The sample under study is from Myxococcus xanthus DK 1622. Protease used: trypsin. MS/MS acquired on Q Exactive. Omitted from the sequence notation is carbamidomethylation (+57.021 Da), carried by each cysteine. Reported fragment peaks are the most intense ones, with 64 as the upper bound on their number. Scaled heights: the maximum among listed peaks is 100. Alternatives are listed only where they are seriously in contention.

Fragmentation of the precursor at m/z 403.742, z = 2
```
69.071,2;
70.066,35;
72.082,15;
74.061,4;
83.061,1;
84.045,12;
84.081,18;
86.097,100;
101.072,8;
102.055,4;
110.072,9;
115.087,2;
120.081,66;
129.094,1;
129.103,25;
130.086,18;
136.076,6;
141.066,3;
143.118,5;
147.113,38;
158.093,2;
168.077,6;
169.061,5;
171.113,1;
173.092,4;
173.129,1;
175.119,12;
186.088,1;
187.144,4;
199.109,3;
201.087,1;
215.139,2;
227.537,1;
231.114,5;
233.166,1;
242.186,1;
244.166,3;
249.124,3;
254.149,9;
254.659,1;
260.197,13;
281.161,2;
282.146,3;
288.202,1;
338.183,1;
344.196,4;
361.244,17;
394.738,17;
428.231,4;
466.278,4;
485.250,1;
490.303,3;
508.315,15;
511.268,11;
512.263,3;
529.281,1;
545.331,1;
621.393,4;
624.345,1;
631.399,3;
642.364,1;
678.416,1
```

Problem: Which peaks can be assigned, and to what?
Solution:
ion	m/z
y1	147.113
y2	260.197
y3	361.244
y4	508.315
y4^2+	254.659
y5	621.393
y6	678.416
b2	186.088
y1-18	129.103
y1-17	130.086
y2-18	242.186
y4-18	490.303
b2-18	168.077
b2-17	169.061
b3-18	281.161
b3-17	282.146
b4-18	428.231
b5-18	529.281
b6-18	642.364
a1	101.072
a2	158.093
p-18^2+	394.738
int GI-28	143.118
int GI	171.113
int TL-28	187.144
int TL	215.139
int FT-18	231.114
int FT	249.124
imm T	74.061
imm Q-17	84.045
imm K-17	84.081
imm L/I	86.097
imm F	120.081

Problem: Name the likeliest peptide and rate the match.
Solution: QGIFTLK
Reliability: 99%

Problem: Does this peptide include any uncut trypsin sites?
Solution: The peptide contains none.

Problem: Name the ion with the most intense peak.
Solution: It is imm L/I at m/z 86.097: the immonium ion of leucine or isoleucine.

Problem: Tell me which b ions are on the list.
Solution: b2.